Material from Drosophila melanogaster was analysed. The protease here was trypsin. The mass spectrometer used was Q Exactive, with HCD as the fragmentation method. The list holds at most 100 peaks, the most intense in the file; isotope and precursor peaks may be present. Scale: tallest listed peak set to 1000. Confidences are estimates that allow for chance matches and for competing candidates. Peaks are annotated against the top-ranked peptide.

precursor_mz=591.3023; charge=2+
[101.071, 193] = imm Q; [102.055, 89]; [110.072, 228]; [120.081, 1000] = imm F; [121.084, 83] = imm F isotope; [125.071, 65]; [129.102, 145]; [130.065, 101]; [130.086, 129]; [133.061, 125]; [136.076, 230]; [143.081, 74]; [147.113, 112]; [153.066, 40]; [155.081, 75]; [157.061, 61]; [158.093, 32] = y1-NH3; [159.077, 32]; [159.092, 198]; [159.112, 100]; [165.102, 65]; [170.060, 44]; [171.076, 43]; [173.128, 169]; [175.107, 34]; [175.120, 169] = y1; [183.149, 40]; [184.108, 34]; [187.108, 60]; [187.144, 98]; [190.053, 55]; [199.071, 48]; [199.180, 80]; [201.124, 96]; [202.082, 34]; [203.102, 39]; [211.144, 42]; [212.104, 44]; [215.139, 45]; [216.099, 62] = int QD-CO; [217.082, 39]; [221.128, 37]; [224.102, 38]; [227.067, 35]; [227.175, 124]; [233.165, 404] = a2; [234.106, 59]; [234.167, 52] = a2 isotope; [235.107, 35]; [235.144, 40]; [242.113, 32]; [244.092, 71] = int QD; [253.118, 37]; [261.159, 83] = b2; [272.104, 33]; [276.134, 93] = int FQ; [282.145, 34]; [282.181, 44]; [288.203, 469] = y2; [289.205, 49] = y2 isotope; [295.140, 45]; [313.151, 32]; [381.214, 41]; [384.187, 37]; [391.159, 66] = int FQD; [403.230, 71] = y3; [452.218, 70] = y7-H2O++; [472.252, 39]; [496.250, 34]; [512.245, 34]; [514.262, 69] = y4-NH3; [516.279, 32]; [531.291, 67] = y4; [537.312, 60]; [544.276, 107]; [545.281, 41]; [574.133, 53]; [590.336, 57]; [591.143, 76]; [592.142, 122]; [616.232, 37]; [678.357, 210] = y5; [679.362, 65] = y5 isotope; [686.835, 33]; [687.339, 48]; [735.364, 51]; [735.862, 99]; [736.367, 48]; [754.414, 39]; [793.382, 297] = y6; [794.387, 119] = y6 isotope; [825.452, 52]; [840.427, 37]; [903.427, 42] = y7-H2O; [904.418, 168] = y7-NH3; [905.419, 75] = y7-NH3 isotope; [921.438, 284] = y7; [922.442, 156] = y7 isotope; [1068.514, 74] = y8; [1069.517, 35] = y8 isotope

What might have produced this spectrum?
LFQDFQDLR
Assignment confidence: secure

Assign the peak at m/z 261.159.
The peak at m/z 261.159 comes from b2, that is, the first 2 residues (LF), charge 1+.

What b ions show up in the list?
b2.

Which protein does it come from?
Transcriptional regulator ATRX homolog (XNP, Q9GQN5), residues 765 to 773.